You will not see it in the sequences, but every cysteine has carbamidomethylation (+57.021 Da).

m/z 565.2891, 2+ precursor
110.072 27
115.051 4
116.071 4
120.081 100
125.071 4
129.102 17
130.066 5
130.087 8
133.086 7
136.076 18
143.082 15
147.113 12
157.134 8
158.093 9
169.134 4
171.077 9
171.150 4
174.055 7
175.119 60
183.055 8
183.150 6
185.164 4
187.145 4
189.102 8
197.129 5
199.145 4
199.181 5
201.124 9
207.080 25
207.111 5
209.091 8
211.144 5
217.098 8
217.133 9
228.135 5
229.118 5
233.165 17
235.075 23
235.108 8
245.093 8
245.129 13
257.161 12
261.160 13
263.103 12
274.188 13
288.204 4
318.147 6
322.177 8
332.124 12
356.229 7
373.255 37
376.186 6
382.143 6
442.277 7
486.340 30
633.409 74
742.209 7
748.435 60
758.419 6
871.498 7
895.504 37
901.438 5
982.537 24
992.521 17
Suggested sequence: M[Oxidation]SFDFIVVR [99%]
Mods: oxidation on M1
Molecular formula: C52H80N12O14S
Share of listed intensity explained: 66%
Order not fixed by the main ion series: none
Fragment annotation: 120.081 = imm(F) | 158.093 = y1-NH3 | 171.077 = b2-CH4SO | 171.150 = int VV-CO | 175.119 = y1 | 199.145 = int VV | 207.080 = a2 | 217.098 = int SF-H2O | 233.165 = int FI-CO | 235.075 = b2 | 235.108 = int SF | 257.161 = y2-NH3 | 261.160 = int FI | 263.103 = int FD | 274.188 = y2 | 318.147 = b3-CH4SO | 356.229 = y3-NH3 | 373.255 = y3 | 376.186 = int DFI | 382.143 = b3 | 486.340 = y4 | 633.409 = y5 | 748.435 = y6 | 895.504 = y7 | 982.537 = y8

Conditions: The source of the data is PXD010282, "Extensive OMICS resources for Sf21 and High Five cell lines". The study's record names Spodoptera frugiperda and Trichoplusia ni. Conditions of this sample: strain: Sf21; material: cells; extract: tryptic peptides, high pH reversed-phase prefractionated; method: MaxQuant Andromeda peak list, HCD FTMS. Enzymatic digestion was performed using trypsin. Fragments with a clear isotope pattern were recalculated as singly charged ions.